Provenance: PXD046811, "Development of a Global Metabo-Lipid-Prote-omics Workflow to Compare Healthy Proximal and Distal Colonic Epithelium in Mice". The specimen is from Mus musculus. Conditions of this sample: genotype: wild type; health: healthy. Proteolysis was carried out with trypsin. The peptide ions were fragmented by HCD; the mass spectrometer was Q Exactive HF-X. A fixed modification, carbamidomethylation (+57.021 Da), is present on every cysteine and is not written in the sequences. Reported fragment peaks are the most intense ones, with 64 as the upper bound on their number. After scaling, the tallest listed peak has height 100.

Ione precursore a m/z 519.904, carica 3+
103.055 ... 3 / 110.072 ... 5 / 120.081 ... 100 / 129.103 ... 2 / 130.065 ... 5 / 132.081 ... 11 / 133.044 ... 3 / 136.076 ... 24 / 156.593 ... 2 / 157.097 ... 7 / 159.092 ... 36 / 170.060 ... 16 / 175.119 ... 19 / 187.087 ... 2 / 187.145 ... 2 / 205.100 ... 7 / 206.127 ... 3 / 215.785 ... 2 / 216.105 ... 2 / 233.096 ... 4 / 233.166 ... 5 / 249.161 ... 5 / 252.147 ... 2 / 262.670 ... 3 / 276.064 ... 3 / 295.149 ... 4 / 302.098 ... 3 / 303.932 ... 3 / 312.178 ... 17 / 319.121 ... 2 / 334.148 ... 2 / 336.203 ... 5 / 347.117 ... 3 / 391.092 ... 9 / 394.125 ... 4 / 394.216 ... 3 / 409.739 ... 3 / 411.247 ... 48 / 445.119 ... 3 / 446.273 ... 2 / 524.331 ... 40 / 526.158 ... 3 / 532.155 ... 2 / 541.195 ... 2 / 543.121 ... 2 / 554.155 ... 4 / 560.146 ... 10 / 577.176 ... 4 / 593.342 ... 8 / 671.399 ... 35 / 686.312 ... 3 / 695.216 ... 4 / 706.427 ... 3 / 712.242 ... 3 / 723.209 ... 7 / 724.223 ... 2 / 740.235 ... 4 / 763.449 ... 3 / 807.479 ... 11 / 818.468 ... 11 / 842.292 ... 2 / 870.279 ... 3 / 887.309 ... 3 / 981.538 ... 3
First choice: WCDDYFFIVHR
Chance of being right: 99%
Not ruled out: none found
Modifications: only the fixed ones
Intensity explained: 74%
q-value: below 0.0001
Protein: Oxygen-dependent coproporphyrinogen-III oxidase, mitochondrial (Cpox, P36552)
Taxon: Mus musculus
Measured neutral mass: 1556.690 Da
Order not shown by the fragments: none
Interpreted peaks:
103.055 ... 3 none / 110.072 ... 5 Imm-H / 120.081 ... 100 Imm-F / 129.103 ... 2 none / 130.065 ... 5 none / 132.081 ... 11 none / 133.044 ... 3 Imm-C(cam) / 136.076 ... 24 Imm-Y / 156.593 ... 2 y2^2 / 157.097 ... 7 none / 159.092 ... 36 Imm-W / 170.060 ... 16 none / 175.119 ... 19 y1 / 187.087 ... 2 none / 187.145 ... 2 none / 205.100 ... 7 none / 206.127 ... 3 y3^2 / 215.785 ... 2 none / 216.105 ... 2 none / 233.096 ... 4 none / 233.166 ... 5 none / 249.161 ... 5 none / 252.147 ... 2 none / 262.670 ... 3 y4^2 / 276.064 ... 3 CD internal / 295.149 ... 4 y2-NH3 / 302.098 ... 3 none / 303.932 ... 3 none / 312.178 ... 17 y2 / 319.121 ... 2 a2 / 334.148 ... 2 none / 336.203 ... 5 y5^2 / 347.117 ... 3 b2 / 391.092 ... 9 CDD internal / 394.125 ... 4 DDY internal / 394.216 ... 3 y3-NH3 / 409.739 ... 3 y6^2 / 411.247 ... 48 y3 / 445.119 ... 3 none / 446.273 ... 2 none / 524.331 ... 40 y4 / 526.158 ... 3 none / 532.155 ... 2 none / 541.195 ... 2 DDYF internal / 543.121 ... 2 none / 554.155 ... 4 CDDY internal / 560.146 ... 10 none / 577.176 ... 4 b4 / 593.342 ... 8 none / 671.399 ... 35 y5 / 686.312 ... 3 y10^2 / 695.216 ... 4 none / 706.427 ... 3 none / 712.242 ... 3 a5 / 723.209 ... 7 none / 724.223 ... 2 none / 740.235 ... 4 b5 / 763.449 ... 3 none / 807.479 ... 11 none / 818.468 ... 11 y6 / 842.292 ... 2 none / 870.279 ... 3 none / 887.309 ... 3 b6 / 981.538 ... 3 y7
Probable co-eluting peptide: TMTLFSALR (2+), giving b2 233.096, y4 446.273, y5 593.342, y6 706.427, y7 807.479